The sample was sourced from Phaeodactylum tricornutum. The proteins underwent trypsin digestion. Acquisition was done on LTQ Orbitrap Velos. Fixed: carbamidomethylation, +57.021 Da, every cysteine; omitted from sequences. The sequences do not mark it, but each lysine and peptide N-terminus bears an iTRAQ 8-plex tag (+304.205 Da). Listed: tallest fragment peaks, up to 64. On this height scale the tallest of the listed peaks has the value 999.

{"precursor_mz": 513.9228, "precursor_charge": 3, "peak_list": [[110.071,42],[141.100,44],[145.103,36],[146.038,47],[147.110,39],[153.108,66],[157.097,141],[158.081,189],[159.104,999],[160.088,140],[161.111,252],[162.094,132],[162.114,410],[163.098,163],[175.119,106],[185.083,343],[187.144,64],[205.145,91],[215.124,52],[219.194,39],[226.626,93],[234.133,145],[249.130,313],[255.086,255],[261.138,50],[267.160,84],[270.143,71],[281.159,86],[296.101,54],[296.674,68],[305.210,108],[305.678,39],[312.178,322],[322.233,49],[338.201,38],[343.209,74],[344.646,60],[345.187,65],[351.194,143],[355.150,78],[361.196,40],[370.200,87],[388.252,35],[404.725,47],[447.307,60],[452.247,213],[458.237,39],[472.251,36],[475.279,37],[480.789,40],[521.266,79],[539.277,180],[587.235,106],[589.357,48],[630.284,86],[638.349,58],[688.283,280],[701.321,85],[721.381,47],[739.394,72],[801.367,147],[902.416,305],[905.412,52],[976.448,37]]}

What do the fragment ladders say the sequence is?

The precursor's neutral mass is 1538.747 Da, given m/z 513.9228 and charge 3+.

y series, read from the C-terminus, starting from water plus a proton (19.018):
y1 175.119: +156.101 = R
y2 312.178: +137.059 = H
y4 587.235: +275.057 = tentatively C(+57.02) + D, order unknown
y5 688.283: +101.048 = T
y6 801.367: +113.084 = L/I
y7 902.416: +101.049 = T
Delta (MH+ - last y): 637.34 = tentatively F + W, or M(+15.99) + W, after taking off the terminal +304.21, order unknown

b series, N-terminal end first, starting from the mass of a proton (1.007):
b1 452.247: +451.240 = M(+15.99) with the terminal +304.21
b2 539.277: +87.030 = S
b3 638.349: +99.072 = V
b4 739.394: +101.045 = T

So far the sequence reads M[Oxidation]SVTLT(275.057 Da)HR, with masses in place of the unread parts. L = Leu or Ile.

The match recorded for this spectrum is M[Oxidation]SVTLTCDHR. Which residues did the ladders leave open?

275.057: C[Carbamidomethyl]D, 275.058 by calculation
Its calculated mass is 1538.749 Da, and the precursor gives 1538.747.

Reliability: confident, 99%
Labelled peaks: 110.071 -> imm H, 175.119 -> y_1, 305.210 -> cleaved tag, 312.178 -> y_2, 344.646 -> y_5^2, 452.247 -> b_1, 475.279 -> b_2-64, 521.266 -> b_2-18, 539.277 -> b_2, 587.235 -> y_4, 638.349 -> b_3, 688.283 -> y_5, 721.381 -> b_4-18, 739.394 -> b_4, 801.367 -> y_6, 902.416 -> y_7